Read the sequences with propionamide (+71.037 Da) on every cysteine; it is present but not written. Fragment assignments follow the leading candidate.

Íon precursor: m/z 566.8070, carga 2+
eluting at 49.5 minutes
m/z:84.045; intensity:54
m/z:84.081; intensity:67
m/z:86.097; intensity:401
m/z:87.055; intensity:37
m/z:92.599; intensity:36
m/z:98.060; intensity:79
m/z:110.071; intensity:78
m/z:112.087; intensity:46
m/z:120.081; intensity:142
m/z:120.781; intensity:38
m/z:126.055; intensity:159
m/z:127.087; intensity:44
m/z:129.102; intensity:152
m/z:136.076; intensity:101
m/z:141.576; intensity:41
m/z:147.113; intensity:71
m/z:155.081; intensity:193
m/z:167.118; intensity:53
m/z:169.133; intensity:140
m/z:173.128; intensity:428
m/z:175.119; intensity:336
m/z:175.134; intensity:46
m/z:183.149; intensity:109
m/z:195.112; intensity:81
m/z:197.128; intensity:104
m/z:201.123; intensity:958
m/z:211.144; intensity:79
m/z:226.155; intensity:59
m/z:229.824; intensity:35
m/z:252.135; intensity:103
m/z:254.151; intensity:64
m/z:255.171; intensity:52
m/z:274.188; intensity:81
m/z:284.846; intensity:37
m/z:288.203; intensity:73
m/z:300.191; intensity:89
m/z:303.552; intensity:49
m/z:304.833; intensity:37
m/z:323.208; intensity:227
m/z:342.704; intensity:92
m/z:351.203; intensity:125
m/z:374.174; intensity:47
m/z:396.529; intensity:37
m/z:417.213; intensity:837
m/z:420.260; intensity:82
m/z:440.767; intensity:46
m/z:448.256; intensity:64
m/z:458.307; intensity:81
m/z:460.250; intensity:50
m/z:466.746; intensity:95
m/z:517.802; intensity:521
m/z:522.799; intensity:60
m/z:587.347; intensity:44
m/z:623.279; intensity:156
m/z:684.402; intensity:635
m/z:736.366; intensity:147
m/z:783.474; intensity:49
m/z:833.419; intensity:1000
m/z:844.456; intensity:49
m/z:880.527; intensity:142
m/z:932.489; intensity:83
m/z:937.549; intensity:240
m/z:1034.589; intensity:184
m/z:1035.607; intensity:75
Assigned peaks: y7 (833.419) | b2 (201.123) | y7++ (417.213) | a2 (173.128) | immonium L/I (86.097) | y1 (175.119) | y5 (623.279) | y6 (736.366) | int(VP-CO) (169.133) | int(PL-CO) (183.149) | int(VP) (197.128) | y8++ (466.746) | b3 (300.191) | y8 (932.489) | y2 (274.188) | int(PL) (211.144) | immonium E-H2O (84.045) | y4 (460.250) | int(PLM[+31.9898]) (374.174) | immonium R-NH3 (112.087)
Putative peptide: SLVPLM[+31.9898]GEVR, good
Modified residues: dioxidation on M6
Chemical formula: C48H85N13O16S
Calculated monoisotopic mass: 1131.5958 Da
Error: +3.2 ppm
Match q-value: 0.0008
Protein: Guanidino acid hydrolase, mitochondrial (AGMAT, A0A3Q1N858)
Species: Bos taurus
Neutral mass: 1131.599 Da
Order not shown by the fragments: S1-L2, G7-E8

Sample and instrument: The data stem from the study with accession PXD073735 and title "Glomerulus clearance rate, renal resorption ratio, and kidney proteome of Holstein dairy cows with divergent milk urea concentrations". Sample origin: Bos taurus. Experimental condition: strain: German Holstein; material: kidney cortex and medulla; medium: total mixed ration, 15% crude protein. Digestion enzyme: trypsin. Tandem mass spectra were obtained on Q Exactive HF.